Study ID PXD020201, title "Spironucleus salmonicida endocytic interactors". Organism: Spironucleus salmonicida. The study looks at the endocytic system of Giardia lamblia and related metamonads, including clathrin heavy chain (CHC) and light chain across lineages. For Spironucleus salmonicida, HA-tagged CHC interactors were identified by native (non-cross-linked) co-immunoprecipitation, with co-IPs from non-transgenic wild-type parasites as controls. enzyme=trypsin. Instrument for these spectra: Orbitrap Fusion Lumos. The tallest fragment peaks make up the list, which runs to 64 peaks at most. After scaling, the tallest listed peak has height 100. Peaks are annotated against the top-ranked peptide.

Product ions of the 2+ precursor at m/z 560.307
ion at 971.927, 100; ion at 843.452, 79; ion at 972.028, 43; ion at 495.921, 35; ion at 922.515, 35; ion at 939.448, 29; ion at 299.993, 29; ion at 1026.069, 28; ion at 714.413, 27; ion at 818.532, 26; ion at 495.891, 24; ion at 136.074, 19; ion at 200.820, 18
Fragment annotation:
- y6, 714.413
- y7 +E, 843.452
- immonium Y, 136.074
Sequence: LYEIIDTPR
Posterior probability: 90%
Next best: none close
Intensity explained: 25%; Cleavages seen: 2 of 8; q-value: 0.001; From protein: non-specific serine/threonine protein kinase (SS50377_18586, V6LC04); Residues: 81-89; Stretches of unproven order: L1-Y2, I4-R9